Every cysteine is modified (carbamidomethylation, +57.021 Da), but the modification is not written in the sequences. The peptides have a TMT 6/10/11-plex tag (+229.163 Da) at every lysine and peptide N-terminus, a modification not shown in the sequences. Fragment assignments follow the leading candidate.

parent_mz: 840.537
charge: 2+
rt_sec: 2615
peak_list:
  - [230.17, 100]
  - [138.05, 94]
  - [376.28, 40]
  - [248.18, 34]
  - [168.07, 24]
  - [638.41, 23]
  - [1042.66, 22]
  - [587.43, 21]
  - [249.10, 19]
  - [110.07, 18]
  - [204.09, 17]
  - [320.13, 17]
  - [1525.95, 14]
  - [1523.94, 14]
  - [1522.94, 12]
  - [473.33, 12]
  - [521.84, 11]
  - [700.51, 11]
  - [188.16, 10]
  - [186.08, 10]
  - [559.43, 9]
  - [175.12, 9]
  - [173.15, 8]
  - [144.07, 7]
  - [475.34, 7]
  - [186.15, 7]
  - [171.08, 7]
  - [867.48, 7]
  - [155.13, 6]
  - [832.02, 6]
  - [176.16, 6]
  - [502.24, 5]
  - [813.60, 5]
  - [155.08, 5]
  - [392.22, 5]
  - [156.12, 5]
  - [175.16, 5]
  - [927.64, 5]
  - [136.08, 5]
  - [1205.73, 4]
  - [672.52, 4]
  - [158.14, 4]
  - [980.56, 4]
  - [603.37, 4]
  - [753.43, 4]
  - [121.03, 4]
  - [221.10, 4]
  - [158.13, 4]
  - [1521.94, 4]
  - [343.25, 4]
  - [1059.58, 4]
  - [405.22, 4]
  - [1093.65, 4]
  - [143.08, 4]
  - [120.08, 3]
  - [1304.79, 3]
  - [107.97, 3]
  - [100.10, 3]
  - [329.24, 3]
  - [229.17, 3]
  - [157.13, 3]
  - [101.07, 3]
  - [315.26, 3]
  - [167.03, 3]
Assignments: y1+ +K (376.28), y2+ +V (475.34), y3+ +Y (638.41), y4+ +D (753.43), y5+ +N (867.48), y6+ +I (980.56), y7+ +L (1093.65), b1+ +K (587.43), b2+ +L (700.51), b3+ +I (813.60), b4+ +N (927.64), b5+ +D (1042.66), b5++ (521.84), b6+ +Y (1205.73), b6++ (603.37), b7+ +V (1304.79), a1+ (559.43), a2+ (672.52), precursor-NH3++ (832.02), immonium Y (136.08), cleaved tag (230.17)
Peptide call: KLINDYVK
Posterior probability: 99%
Also possible: none found
Molecular formula: C70[13C]12H137N14[15N]3O19
Monoisotopic mass: 1679.0590 Da
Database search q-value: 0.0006
Taxon: Homo sapiens
Neutral mass: 1679.059 Da
Residues the ladder does not order: none

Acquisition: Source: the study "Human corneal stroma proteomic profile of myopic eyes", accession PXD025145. Sample: Homo sapiens. The sample: run type: fraction series; material: corneal stroma tissue (surgical lenticule); clinical group: myopia; tmt channels: low myopia (3 pools) and high myopia (3 pools); fraction: fraction 14. The proteins were cleaved with trypsin. Note that the data were acquired on Q Exactive with HCD fragmentation.